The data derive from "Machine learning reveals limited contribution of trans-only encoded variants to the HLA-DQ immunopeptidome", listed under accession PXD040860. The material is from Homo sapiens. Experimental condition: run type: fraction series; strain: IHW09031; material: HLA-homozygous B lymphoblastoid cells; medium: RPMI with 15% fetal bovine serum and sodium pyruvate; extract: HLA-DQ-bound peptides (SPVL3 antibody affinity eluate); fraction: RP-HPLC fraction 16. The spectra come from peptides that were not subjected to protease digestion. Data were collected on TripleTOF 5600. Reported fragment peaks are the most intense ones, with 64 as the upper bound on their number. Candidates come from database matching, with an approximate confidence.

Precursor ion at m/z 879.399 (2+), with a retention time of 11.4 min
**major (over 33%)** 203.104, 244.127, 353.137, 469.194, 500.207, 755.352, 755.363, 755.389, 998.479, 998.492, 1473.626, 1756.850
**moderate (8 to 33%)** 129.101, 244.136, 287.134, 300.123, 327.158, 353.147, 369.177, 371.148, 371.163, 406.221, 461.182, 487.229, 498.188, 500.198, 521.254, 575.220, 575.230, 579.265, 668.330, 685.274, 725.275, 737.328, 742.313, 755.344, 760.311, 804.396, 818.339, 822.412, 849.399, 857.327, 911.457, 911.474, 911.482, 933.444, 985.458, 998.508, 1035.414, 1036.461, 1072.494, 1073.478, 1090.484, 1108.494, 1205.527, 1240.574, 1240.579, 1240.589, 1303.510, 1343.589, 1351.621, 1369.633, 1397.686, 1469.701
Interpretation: ADTTENQSGVSFDKTSA
Reliability: secure
Mods: none
Formula: C71H112N20O32
Bonds covered: 8 of 16
Protein match: Sodium/potassium-transporting ATPase subunit alpha-1 (ATP1A1, P05023)
Residues whose order the peaks leave open: A1-T4, N6-Q7, G9-V10, K14-A17
Assignments: 755.352 is y_7 | 998.479 is y_10 | 244.127 is SGV internal | 371.163 is b_4-H2O | 760.311 is b_7 | 742.313 is b_7-H2O | 1108.494 is y_11-H2O | 1073.478 is b_11-NH3 | 668.330 is y_6 | 1369.633 is y_13 | 521.254 is y_5 | 1351.621 is y_13-H2O | 1240.579 is y_12 | 1072.494 is b_11-H2O | 500.198 is b_5-H2O | 406.221 is y_4 | 1090.484 is b_11 | 985.458 is b_10-H2O | 911.457 is y_9 | 737.328 is y_7-H2O